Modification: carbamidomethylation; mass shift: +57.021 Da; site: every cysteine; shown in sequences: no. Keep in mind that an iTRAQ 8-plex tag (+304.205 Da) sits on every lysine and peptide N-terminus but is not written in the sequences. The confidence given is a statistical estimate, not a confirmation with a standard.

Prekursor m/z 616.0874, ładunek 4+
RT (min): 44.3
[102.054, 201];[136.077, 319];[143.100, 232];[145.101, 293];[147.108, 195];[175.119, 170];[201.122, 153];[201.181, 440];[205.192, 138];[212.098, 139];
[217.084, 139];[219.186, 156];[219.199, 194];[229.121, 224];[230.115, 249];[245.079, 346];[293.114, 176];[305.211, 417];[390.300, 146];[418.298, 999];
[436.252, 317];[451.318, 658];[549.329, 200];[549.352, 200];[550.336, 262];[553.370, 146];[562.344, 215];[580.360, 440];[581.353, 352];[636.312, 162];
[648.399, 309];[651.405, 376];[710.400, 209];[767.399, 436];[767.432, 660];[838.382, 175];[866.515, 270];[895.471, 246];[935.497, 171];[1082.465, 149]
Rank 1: LYEGVSTAGTAVLDEAEK
Estimated confidence: very likely, 90%
Alternative assignments: none close
Modifications: only the fixed ones | Chemical formula: C94[13C]14H177N25[15N]2O37 | Cleavages seen: 8 of 17 | Order not fixed by the main ion series: V5-L13, D14-E15
Identified fragments: E immonium = 102.054; Y immonium = 136.077; int DE-CO = 217.084; int LD = 229.121; int TAG = 230.115; int DE = 245.079; int YE = 293.114; intact tag = 305.211; a1+ = 390.300; b1+ = 418.298; y1+ = 451.318; a2+ = 553.370; y2-H2O+ = 562.344; y2+ = 580.360; b2+ = 581.353; y3+ = 651.405; b3+ = 710.400; b4+ = 767.432; y5+ = 895.471; b6-H2O+ = 935.497

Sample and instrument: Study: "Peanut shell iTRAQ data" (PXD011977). The sample under study is from Arachis hypogaea. Digestion of the proteins employed trypsin. Tandem mass spectra were obtained on TripleTOF 5600.